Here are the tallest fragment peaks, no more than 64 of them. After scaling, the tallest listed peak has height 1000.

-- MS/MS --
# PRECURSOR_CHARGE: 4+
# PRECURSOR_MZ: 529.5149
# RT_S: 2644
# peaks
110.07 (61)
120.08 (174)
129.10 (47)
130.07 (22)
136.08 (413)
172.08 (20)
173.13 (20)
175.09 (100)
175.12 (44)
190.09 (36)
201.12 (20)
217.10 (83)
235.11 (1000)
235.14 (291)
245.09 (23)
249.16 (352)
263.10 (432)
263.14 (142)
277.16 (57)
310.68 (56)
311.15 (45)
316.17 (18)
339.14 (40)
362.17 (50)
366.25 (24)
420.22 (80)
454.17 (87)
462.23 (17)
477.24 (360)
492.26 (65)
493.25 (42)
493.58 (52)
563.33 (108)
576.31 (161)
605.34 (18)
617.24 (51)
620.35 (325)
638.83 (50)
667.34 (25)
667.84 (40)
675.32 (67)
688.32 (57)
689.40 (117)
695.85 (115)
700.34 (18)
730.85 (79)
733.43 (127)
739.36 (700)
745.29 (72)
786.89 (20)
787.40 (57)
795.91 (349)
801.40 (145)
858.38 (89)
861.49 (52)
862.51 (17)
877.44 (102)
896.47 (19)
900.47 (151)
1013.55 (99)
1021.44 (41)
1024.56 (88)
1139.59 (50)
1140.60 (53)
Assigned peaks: 110.07 -> imm H; 120.08 -> imm F; 129.10 -> y1-H2O; 136.08 -> imm Y; 173.13 -> int(IS-CO); 201.12 -> int(IS); 235.11 -> a2; 235.14 -> int(VY-CO); 245.09 -> b2-H2O; 249.16 -> int(YI-CO); 263.10 -> b2; 263.14 -> int(VY); 277.16 -> int(YI); 310.68 -> y5 2+; 339.14 -> int(SGGH); 362.17 -> b3; 493.25 -> y13 3+; 493.58 -> y13 3+ 13C; 563.33 -> y4; 620.35 -> y5; 638.83 -> y10 2+; 667.34 -> y11 2+; 695.85 -> y12 2+; 730.85 -> y13-NH3 2+; 733.43 -> y6; 739.36 -> y13 2+; 786.89 -> y14-H2O 2+; 787.40 -> y14-NH3 2+; 795.91 -> y14 2+; 861.49 -> y7; 877.44 -> y15 2+; 1024.56 -> y8; 1139.59 -> y9; 1140.60 -> y9 13C
Best candidate: DFVYISGGHDYQIGPYRK - almost certain, 99%
Modified residues: none
Share of listed intensity explained: 72%
From protein: Kelch-like protein 36 (KLHL36, Q8N4N3)
Location: 444-461
Organism: Homo sapiens

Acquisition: Sample organism: Homo sapiens. Proteins were cut into peptides with trypsin. Frag. method: HCD.